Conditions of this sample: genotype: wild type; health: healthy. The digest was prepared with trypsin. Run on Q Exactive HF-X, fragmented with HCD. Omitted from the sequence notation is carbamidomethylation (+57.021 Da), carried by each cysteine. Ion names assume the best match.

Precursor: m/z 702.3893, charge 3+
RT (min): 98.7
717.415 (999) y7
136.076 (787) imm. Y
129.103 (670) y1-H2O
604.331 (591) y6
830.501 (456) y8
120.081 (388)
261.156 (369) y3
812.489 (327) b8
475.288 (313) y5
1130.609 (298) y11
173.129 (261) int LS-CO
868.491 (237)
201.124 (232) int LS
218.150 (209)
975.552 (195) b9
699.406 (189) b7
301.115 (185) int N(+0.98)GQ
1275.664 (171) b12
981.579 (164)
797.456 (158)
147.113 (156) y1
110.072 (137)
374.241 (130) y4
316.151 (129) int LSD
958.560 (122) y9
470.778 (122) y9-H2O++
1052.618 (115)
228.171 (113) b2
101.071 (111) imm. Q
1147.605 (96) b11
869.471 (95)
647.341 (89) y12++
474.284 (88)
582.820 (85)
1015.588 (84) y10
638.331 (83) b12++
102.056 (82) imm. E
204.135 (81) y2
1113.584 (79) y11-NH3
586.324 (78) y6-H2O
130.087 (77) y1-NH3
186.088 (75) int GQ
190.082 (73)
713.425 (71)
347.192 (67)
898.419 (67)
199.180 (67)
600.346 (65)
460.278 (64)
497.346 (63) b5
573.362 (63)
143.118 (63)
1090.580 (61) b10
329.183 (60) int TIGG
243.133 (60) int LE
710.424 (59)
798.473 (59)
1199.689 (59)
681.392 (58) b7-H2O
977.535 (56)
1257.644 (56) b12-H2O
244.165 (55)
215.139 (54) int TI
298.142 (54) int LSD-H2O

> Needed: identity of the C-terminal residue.
It is lysine (K).

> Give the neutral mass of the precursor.
Neutral mass: 2104.146 Da; formula: (m/z − 1.00728) × 3.

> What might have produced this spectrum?
VKVGLSDLYN(+0.98)GQILETIGGK - 99%

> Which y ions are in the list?
y1, y2, y3, y4, y5, y6, y7, y8, y9, y10, y11 and y12.

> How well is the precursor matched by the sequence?
We calculate m/z 702.3878, so the error is +2.1 ppm.